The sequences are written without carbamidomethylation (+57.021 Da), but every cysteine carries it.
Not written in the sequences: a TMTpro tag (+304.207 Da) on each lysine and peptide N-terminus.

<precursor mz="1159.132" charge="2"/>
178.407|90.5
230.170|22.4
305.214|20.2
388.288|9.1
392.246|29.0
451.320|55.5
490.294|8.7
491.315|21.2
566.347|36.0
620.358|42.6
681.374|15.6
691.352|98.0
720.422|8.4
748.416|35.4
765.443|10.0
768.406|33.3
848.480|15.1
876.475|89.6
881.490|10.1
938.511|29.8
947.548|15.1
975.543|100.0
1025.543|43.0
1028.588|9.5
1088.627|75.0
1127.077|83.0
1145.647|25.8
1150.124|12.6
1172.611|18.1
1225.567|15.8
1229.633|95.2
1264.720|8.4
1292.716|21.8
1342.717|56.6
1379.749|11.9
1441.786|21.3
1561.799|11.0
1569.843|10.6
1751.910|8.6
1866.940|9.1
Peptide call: SVEQQVIGFSGLSDDK - secure
Formula: C89[13C]14H167N21[15N]4O34
Calculated monoisotopic mass: 2316.2458 Da
Intensity explained: 73%
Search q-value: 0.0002
Species: Homo sapiens
Precursor neutral mass: 2316.249 Da
Residues whose order the peaks leave open: none
Assigned peaks:
451.320,y1
566.347,y2
681.374,y3
768.406,y4
881.490,y5
938.511,y6
1025.543,y7
1172.611,y8
1229.633,y9
1342.717,y10
1441.786,y11
1569.843,y12
392.246,b1
491.315,b2
620.358,b3
748.416,b4
876.475,b5
975.543,b6
1088.627,b7
1145.647,b8
1292.716,b9
1379.749,b10
1751.910,b14
1866.940,b15
720.422,a4
848.480,a5
947.548,a6
1264.720,a9
1150.124,precursor-18^2
305.214,intact tag

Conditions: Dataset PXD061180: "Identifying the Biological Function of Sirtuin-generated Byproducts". Sample: Homo sapiens. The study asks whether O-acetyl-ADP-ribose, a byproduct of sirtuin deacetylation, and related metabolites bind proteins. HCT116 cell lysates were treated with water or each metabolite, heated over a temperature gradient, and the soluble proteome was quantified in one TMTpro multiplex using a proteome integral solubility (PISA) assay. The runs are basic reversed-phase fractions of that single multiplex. Sample conditions: strain: HCT116; material: cell lysate; extract: soluble fraction after 48-58 °C heat gradient; multiplexed treatments: water control, O-acetyl-ADP-ribose, ADP-ribose, nicotinamide, NAD, AMP (1 mM each). The proteins had been digested by trypsin. Peptides were fragmented with HCD and the spectra were recorded on Orbitrap Fusion Lumos.